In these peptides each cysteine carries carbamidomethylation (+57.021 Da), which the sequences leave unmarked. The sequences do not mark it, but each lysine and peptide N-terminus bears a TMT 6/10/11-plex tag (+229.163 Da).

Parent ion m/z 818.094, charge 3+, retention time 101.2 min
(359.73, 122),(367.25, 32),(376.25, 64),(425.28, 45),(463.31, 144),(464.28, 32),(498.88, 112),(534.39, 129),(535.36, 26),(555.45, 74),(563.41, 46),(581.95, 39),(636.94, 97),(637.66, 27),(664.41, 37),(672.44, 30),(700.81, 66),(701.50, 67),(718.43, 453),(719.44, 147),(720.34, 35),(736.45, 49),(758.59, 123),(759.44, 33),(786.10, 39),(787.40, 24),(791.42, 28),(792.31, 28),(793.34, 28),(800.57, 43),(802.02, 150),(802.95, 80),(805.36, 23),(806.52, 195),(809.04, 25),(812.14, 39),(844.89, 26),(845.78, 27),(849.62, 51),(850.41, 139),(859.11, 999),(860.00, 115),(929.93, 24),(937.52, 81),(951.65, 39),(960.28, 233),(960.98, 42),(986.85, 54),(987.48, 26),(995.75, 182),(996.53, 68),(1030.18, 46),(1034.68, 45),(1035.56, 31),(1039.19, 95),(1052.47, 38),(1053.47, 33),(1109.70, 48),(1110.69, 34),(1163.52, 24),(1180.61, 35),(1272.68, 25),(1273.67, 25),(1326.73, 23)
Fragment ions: 376.25 is y1 +K; 463.31 is y2 +S; 534.39 is y3 +A; 736.45 is y4 +W(ox); 850.41 is y5 +N; 937.52 is y6 +S; 1052.47 is y7 +D; 1180.61 is y8 +Q; 672.44 is y9++ +Y; 367.25 is b1 +H; 563.41 is b3 +PV; 664.41 is b4 +T; 849.62 is b6 +GQ; 425.28 is b6++; 498.88 is b7++ +F; 1109.70 is b8 +L; 555.45 is b8++; 1272.68 is b9 +Y; 636.94 is b9++; 758.59 is b11++ +QD; 802.02 is b12++ +S; 859.11 is b13++ +N; 960.28 is b14++ +W(ox); 995.75 is b15++ +A; 1039.19 is b16++ +S; 718.43 is y4-H2O; 1163.52 is y8-NH3; 1110.69 is b8 13C; 1273.67 is b9 13C
Best candidate: HPVTGQFLYQDSNW(ox)ASK (strong)
PTMs: oxidation on W14
Elemental formula: C106[13C]8H168N26[15N]2O32
Theoretical neutral mass: 2451.2589 Da
Backbone bonds with an ion: 14 of 16
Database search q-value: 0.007
Protein's organism: Homo sapiens
Neutral mass: 2451.260 Da

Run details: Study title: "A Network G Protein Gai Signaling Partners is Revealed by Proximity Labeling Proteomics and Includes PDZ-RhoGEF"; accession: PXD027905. The biological source of the sample is Homo sapiens. Digestion was done with trypsin. Acquisition details: instrument Orbitrap Fusion, fragmentation CID. Fragment masses are of low resolution, good to about 0.5 m/z.